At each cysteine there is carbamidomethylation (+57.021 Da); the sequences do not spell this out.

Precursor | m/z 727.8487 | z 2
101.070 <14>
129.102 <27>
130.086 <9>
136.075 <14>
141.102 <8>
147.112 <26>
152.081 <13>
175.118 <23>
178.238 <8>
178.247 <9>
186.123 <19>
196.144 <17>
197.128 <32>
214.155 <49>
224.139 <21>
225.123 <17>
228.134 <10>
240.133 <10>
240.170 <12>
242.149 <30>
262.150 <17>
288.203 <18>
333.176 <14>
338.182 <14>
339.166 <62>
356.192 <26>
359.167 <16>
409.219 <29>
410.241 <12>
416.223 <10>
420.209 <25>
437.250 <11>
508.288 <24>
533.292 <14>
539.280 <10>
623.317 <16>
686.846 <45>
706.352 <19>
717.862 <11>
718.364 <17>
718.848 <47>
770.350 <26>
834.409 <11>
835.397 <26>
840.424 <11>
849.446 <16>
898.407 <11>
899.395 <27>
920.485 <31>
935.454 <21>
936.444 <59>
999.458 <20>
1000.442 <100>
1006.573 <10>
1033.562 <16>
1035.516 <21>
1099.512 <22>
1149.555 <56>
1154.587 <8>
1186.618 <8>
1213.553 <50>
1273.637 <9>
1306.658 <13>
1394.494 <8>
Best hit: QLNVTQ(deam)M(ox)DVFSR
Confidence: 0.98
Modified residues: deamidation on Q6 and oxidation on M7
Intensity explained: 59%
Cleavages seen: 10 of 11
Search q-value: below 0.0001
Protein: ATP-dependent Clp protease proteolytic subunit (clpP, A0A2M8M9X5)
Protein positions: 39-50
Protein's organism: Prevotella intermedia
Precursor neutral mass: 1453.683 Da
Peak labels: 175.118 -> y1, 262.150 -> y2, 409.219 -> y3, 508.288 -> y4, 623.317 -> y5, 770.350 -> y6, 899.395 -> y7, 1000.442 -> y8, 1099.512 -> y9, 1213.553 -> y10, 242.149 -> b2, 356.192 -> b3, 706.352 -> y6-CH4SO, 835.397 -> y7-CH4SO, 936.444 -> y8-CH4SO, 1035.516 -> y9-CH4SO, 1149.555 -> y10-CH4SO, 224.139 -> b2-H2O, 225.123 -> b2-NH3, 338.182 -> b3-H2O, 339.166 -> b3-NH3, 437.250 -> b4-H2O, 539.280 -> b5-NH3, 101.070 -> a1, 214.155 -> a2, 718.848 -> precursor-H2O++, 228.134 -> LN internal

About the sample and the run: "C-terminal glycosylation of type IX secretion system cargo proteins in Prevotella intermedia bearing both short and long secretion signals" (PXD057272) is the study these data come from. The sample under study is from Prevotella intermedia ATCC 25611 = DSM 20706. Conditions of this sample: strain: ATCC 25611; medium: brain-heart infusion and tryptic soy broth with hemin, vitamin K and cysteine; time: 24 h growth. Digestion enzyme: trypsin. Setup: Orbitrap Fusion Lumos, HCD.